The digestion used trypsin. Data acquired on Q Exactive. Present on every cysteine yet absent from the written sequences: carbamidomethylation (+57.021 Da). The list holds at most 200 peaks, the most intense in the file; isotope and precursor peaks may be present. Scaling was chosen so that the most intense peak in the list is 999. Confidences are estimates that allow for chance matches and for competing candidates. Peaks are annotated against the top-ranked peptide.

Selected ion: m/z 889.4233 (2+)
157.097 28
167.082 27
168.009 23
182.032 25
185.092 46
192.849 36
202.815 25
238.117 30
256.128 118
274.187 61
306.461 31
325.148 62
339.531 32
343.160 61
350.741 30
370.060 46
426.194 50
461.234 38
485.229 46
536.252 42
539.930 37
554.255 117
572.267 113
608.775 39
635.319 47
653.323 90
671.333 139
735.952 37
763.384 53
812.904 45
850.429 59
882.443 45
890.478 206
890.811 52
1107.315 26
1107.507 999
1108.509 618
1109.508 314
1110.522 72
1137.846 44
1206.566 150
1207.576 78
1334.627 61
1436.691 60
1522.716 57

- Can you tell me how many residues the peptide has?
  The peptide has 17 residues.

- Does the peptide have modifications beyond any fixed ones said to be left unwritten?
  Negative.

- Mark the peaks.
  274.187 = y2 +VR | 763.384 = y7 | 850.429 = y8 +S | 1107.507 = y10 +PC | 554.255 = y10++ | 1206.566 = y11 +V | 1334.627 = y12 +Q | 1522.716 = y14 +ST | 185.092 = b2 +SP | 256.128 = b3 +A | 343.160 = b4 +S | 572.267 = b6 +TQ | 671.333 = b7 +V | 167.082 = b2-H2O | 238.117 = b3-H2O | 325.148 = b4-H2O | 426.194 = b5-H2O | 653.323 = b7-H2O | 157.097 = a2 | 1108.509 = y10 isotope | 1109.508 = y10 2nd isotope | 1207.576 = y11 isotope

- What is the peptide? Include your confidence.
  SPASTQVPCSSTTAEVR, probability 0.99